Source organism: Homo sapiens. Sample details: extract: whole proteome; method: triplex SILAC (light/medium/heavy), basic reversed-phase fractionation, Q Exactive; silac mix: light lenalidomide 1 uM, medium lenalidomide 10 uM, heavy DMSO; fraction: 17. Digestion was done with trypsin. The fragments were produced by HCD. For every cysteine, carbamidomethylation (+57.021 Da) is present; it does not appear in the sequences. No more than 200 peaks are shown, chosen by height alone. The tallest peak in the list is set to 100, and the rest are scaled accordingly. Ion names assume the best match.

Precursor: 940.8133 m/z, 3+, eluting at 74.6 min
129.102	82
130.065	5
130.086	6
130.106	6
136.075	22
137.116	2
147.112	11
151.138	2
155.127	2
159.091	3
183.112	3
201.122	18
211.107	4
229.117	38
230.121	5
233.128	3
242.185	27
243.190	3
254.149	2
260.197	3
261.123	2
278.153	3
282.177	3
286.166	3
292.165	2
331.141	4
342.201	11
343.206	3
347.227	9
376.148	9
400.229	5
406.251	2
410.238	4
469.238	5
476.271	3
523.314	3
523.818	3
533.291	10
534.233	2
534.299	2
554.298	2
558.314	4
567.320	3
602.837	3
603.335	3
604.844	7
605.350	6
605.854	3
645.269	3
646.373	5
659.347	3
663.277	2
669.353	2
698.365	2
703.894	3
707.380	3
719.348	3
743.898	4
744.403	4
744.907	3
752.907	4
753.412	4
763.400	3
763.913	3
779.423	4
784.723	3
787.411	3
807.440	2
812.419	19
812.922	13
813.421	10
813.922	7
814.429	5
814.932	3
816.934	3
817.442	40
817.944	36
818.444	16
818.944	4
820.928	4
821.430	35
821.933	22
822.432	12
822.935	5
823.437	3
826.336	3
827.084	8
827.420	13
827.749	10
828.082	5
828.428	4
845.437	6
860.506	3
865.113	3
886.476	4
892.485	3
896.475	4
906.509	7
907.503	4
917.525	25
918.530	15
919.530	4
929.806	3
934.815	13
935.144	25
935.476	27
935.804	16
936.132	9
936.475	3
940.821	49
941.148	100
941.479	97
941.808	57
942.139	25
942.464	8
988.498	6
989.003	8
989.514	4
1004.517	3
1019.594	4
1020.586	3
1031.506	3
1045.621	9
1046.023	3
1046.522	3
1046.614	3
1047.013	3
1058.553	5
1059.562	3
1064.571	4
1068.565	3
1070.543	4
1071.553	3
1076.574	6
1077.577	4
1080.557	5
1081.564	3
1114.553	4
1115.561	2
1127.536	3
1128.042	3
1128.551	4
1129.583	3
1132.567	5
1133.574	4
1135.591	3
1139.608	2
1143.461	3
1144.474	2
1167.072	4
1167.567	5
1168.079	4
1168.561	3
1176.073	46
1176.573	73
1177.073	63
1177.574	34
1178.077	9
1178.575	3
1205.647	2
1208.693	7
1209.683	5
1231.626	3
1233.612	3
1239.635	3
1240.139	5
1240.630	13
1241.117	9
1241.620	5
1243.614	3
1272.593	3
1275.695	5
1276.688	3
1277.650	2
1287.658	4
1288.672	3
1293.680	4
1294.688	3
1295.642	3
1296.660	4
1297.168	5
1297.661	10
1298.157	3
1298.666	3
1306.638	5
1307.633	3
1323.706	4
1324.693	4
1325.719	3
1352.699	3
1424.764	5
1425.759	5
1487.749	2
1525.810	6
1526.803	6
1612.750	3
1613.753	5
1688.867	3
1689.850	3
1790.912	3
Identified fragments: 147.112 y1; 260.197 y2; 347.227 y3; 476.271 y4; 533.291 y5; 646.373 y6; 860.506 y8; 917.525 y9; 1045.621 y10; 523.314 y10 2+; 1208.693 y11; 604.844 y11 2+; 1323.706 y12; 1424.764 y13; 1525.810 y14; 763.400 y14 2+; 1688.867 y15; 988.498 y17 2+; 1046.023 y18 2+; 1127.536 y19 2+; 1176.073 y20 2+; 827.084 y21 3+; 1296.660 y22 2+; 229.117 b2; 342.201 b3; 845.437 b7; 1031.506 b8; 1132.567 b9; 1295.642 b10; 1612.750 b13; 129.102 y1-H2O; 130.086 y1-NH3; 242.185 y2-H2O; 1167.072 y20-H2O 2+; 1287.658 y22-H2O 2+; 211.107 b2-H2O; 1114.553 b9-H2O; 1272.593 b22-NH3 2+; 201.122 a2; 817.442 a7; 934.815 p-H2O 3+; 935.144 p-NH3 3+; 233.128 int PY-CO; 261.123 int PY; 292.165 int YK; 376.148 int PYD; 663.277 int PYDWT; 826.336 int PYDWTY; 136.075 immonium Y; 159.091 immonium W; 130.106 y1-H2O M+1; 230.121 b2 M+1; 243.190 y2-H2O M+1; 343.206 b3 M+1; 523.818 y10 2+ M+1; 534.299 y5 M+1; 605.350 y11 2+ M+1; 605.854 y11 2+ M+2; 818.444 a7 M+1; 827.420 y21 3+ M+1; 827.749 y21 3+ M+2; 828.082 y21 3+ M+3; 918.530 y9 M+1; 919.530 y9 M+2; 935.476 p-NH3 3+ M+1; 935.804 p-NH3 3+ M+2; 936.132 p-NH3 3+ M+3; 989.003 y17 2+ M+1; 1046.522 y18 2+ M+1; 1115.561 b9-H2O M+1; 1128.042 y19 2+ M+1; 1128.551 y19 2+ M+2; 1133.574 b9 M+1; 1167.567 y20-H2O 2+ M+1; 1168.079 y20-H2O 2+ M+2; 1176.573 y20 2+ M+1; 1177.073 y20 2+ M+2; 1177.574 y20 2+ M+3; 1297.168 y22 2+ M+1; 1297.661 y22 2+ M+2; 1298.157 y22 2+ M+3; 1425.759 y13 M+1; 1526.803 y14 M+1; 1613.753 b13 M+1
Rank 1: EVIKPYDWTYTTDYKGTLLGESLK, firm
PTMs: none
Error: -3.1 ppm
Cleavages seen: 21 of 23
Protein: TIP41-like protein (TIPRL, O75663)
Taxon: Homo sapiens
Residues whose order the peaks leave open: E1-V2, T17-L18